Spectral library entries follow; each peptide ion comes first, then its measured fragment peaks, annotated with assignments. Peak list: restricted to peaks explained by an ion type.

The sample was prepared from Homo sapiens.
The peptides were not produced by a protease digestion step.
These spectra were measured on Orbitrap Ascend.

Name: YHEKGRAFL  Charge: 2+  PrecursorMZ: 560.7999
(110.071 2%) = immonium H
(136.076 4%) = immonium Y
(273.135 3%) = a2
(301.130 18%) = b2
(430.173 4%) = b3
(563.330 4%) = y5
(691.424 10%) = y6
(802.453 5%) = y7-H2O
(820.468 31%) = y7
(957.527 21%) = y8
(989.496 5%) = b8
(1120.590 100%) = precursor
Confidence in the match: secure, 99%

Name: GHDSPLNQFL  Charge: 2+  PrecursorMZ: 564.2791
(120.081 93%) = immonium F
(132.102 11%) = y1
(195.088 8%) = b2
(279.171 28%) = y2
(304.147 10%) = b6 2+
(361.167 10%) = b7 2+
(397.148 10%) = b4
(416.684 7%) = b8-NH3 2+
(425.195 23%) = b8 2+
(494.203 9%) = b5
(498.733 9%) = b9 2+
(607.283 25%) = b6
(721.326 17%) = b7
(831.374 8%) = b8-H2O
(832.358 25%) = b8-NH3
(849.386 100%) = b8
(996.457 25%) = b9
Confidence in the match: secure, 99%

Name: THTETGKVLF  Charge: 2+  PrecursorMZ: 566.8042
(110.071 9%) = immonium H
(120.081 15%) = immonium F
(186.124 9%) = int. GK
(211.120 7%) = a2
(221.104 7%) = b2-H2O
(239.114 100%) = b2
(279.171 33%) = y2
(287.172 6%) = int. TGK
(340.162 15%) = b3
(451.199 5%) = b4-H2O
(469.207 8%) = b4
(507.276 9%) = y9-H2O 2+
(552.240 5%) = b5-H2O
(609.266 6%) = b6-H2O
(627.277 7%) = b6
(664.399 10%) = y6
(737.358 9%) = b7-H2O
(755.370 29%) = b7
(793.451 11%) = y7
(836.430 61%) = b8-H2O
(854.437 60%) = b8
(894.496 53%) = y8
(939.525 50%) = a9
(949.509 32%) = b9-H2O
(967.528 47%) = b9
(1031.554 26%) = y9
Confidence in the match: secure, 99%

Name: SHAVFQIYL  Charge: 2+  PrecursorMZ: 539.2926
(120.081 88%) = immonium F
(132.102 14%) = y1
(136.076 92%) = immonium Y
(225.099 9%) = b2
(295.165 39%) = y2
(296.136 16%) = b3
(335.669 10%) = b6 2+
(395.204 21%) = b4
(542.273 12%) = b5
(670.330 100%) = b6
(755.416 11%) = a7
(765.402 11%) = b7-H2O
(783.414 99%) = b7
Confidence in the match: secure, 99%